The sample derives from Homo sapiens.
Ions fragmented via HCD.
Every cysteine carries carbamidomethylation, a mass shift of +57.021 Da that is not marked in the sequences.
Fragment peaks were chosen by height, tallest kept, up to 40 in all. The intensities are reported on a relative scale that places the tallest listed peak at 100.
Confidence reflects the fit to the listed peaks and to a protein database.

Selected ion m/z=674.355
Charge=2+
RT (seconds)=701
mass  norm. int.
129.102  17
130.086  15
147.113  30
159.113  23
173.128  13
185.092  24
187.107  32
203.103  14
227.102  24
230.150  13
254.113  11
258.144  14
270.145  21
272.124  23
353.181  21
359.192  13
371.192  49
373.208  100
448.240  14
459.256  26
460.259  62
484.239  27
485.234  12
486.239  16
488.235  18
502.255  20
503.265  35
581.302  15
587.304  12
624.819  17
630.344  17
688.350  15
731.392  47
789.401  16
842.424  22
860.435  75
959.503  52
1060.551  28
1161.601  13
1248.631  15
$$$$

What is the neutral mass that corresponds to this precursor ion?
The calculation (m/z − 1.00728) × 2 returns 1346.695 Da.

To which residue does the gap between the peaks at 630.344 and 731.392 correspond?
Between the peaks lies a gap of 101.048, matching threonine (T), for which the residue mass is 101.048.

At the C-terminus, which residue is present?
Lysine (K)

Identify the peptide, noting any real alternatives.
VSTTVETKEPEK, 0.99

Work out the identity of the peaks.
| m/z | ion |
|---|---|
| 129.102 | y1-H2O |
| 130.086 | y1-NH3 |
| 147.113 | y1 |
| 159.113 | a2 |
| 185.092 | int. TT-H2O |
| 187.107 | b2 |
| 203.103 | int. TT |
| 227.102 | int. EP |
| 230.150 | int. TK |
| 258.144 | y2-H2O |
| 270.145 | b3-H2O |
| 359.192 | int. ETK |
| 371.192 | b4-H2O |
| 373.208 | y3 |
| 484.239 | y4-H2O |
| 488.235 | int. ETKE |
| 502.255 | y4 |
| 581.302 | y10²⁺ |
| 624.819 | y11²⁺ |
| 630.344 | y5 |
| 731.392 | y6 |
| 842.424 | y7-H2O |
| 860.435 | y7 |
| 959.503 | y8 |
| 1060.551 | y9 |
| 1161.601 | y10 |
| 1248.631 | y11 |

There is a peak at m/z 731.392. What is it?
What appears at m/z 731.392 is y6, namely the last 6 residues (TKEPEK), charge 1+.

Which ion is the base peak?
m/z 373.208 represents y3, namely the last 3 residues (PEK), charge 1+.

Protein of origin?
Rab GDP dissociation inhibitor beta (GDI2, P50395), residues 353 to 364.